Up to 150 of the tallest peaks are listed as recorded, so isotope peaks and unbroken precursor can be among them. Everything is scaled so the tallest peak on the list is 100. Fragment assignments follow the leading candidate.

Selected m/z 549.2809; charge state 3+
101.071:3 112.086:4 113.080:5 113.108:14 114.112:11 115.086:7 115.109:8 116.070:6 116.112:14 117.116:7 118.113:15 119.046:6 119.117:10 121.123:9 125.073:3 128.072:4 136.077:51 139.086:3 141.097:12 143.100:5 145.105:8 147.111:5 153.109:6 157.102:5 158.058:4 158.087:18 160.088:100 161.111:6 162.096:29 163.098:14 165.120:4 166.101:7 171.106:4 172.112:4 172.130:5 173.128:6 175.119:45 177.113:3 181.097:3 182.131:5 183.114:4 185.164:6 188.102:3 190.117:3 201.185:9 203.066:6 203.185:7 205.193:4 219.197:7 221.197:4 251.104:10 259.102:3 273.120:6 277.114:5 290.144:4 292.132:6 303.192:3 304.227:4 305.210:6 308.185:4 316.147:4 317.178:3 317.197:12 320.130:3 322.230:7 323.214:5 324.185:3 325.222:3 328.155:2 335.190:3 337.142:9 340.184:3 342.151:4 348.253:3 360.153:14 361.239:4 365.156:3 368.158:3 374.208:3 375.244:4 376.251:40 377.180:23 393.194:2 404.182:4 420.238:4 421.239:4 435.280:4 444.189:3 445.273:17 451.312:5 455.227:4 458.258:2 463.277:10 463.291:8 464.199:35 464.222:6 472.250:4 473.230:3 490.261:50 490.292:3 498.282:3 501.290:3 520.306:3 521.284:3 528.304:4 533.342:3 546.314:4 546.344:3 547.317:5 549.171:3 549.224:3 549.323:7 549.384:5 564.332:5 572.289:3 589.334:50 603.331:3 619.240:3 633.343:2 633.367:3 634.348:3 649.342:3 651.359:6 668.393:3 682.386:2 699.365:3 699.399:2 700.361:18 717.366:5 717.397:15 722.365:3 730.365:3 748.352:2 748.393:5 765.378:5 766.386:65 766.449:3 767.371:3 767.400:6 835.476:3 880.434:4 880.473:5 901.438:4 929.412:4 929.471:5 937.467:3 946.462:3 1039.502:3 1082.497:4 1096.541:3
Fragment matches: y1 175.119 | y2 290.144 | y3 377.180 | y4 490.261 | y5 589.334 | y6 717.397 | y9 1082.497 | b1 376.251 | b2 463.277 | b3 564.332 | b4 651.359 | b5 766.386 | y2-17 273.120 | y3-17 360.153 | y4-18 472.250 | y4-17 473.230 | y6-18 699.365 | y6-17 700.361 | b2-18 445.273 | b3-18 546.314 | b4-18 633.343 | b5-18 748.393 | b7-18 1039.502 | a1 348.253 | a2 435.280 | int. SD 203.066 | immonium Q 101.071 | immonium R-17 112.086 | immonium Y 136.077 | intact tag 305.210 | reporter ion 113.108 | reporter ion 114.112 | reporter ion 115.109 | reporter ion 116.112 | reporter ion 117.116 | reporter ion 118.113 | reporter ion 119.117
Plausible peptides:
1) [iTRAQ8plex]-ASTSDYQVISDR, high, 99%
Molecular formula: C62[13C]7H112N19[15N]O26; Monoisotopic mass: 1644.8262 Da; Matched intensity: 45%; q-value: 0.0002; Source protein: Nucleoporin NUP35 (Nup35, Q8R4R6); Organism: Mus musculus

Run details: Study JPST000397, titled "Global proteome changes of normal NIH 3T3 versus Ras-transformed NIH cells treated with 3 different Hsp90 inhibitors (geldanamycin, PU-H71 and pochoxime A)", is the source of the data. This sample is of Mus musculus origin. Digestion protease: trypsin. Spectra from TripleTOF 5600.